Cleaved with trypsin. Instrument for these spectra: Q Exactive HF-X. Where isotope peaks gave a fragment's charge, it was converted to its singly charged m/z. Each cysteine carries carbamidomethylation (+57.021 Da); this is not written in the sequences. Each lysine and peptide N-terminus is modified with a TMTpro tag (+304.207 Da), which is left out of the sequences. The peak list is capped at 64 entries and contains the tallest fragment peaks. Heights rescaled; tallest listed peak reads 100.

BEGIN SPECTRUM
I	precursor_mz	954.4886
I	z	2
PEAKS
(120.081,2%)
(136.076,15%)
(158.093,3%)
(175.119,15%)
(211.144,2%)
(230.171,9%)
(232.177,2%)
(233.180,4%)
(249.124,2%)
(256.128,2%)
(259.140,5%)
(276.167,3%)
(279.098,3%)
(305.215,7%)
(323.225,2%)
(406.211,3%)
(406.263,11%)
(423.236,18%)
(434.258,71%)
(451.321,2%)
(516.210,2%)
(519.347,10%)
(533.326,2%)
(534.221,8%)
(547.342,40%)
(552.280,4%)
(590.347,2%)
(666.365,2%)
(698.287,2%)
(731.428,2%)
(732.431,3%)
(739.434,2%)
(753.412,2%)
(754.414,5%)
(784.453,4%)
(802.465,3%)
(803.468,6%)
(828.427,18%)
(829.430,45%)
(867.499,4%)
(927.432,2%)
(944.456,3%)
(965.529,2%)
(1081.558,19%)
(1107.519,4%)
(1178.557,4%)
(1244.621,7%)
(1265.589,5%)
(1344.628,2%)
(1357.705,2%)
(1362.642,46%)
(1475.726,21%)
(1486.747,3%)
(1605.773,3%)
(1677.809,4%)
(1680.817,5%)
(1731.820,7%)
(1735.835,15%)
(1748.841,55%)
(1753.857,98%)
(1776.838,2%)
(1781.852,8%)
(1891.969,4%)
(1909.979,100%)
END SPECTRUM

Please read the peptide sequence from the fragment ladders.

The precursor at m/z 954.4886 with charge 2+ has a neutral mass of 1906.963 Da.

The y series goes from the C-terminus, and its starting value is water plus a proton (19.018):
y1 175.119: +156.101 = R
y2 276.167: +101.048 = T
y3 423.236: +147.069 = F
y4 552.280: +129.044 = E
y6 828.427: +276.147 = possibly L/I + Y
How far from the last y ion to MH+? 1079.54 = unidentified residues

For the b series, read from the N-terminus and start from a proton (1.007):
b1 434.258: +433.251 = E with the terminal +304.21
b2 547.342: +113.084 = L/I
b4 731.428: +184.086 = possibly P + S
b5 802.465: +71.037 = A
b6 965.529: +163.064 = Y

Across the two ladders, b 965.529 to the complement of y 828.427: 115.02 = D

Result: EL{184.086}AYD{276.147}EFTR, incomplete where a mass is shown. Mass does not tell L from I, so L stands for either.

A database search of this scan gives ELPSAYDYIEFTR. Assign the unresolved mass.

184.086: PS, 184.085 by calculation
276.147: YI, 276.147 by calculation
Calculated mass 1906.964 Da; observed 1906.963 Da.

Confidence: almost certain
Ion assignments:
  175.12 y(1)
  276.17 y(2)
  423.24 y(3)
  552.28 y(4)
  828.43 y(6)
  434.26 b(1)
  547.34 b(2)
  731.43 b(4)
  802.47 b(5)
  965.53 b(6)
  158.09 y(1)-NH3
  259.14 y(2)-NH3
  406.21 y(3)-NH3
  784.45 b(5)-H2O
  406.26 a(1)
  519.35 a(2)
  256.13 int PSA
  534.22 int PSAYD
  120.08 F immonium
  136.08 Y immonium
  305.22 tag ion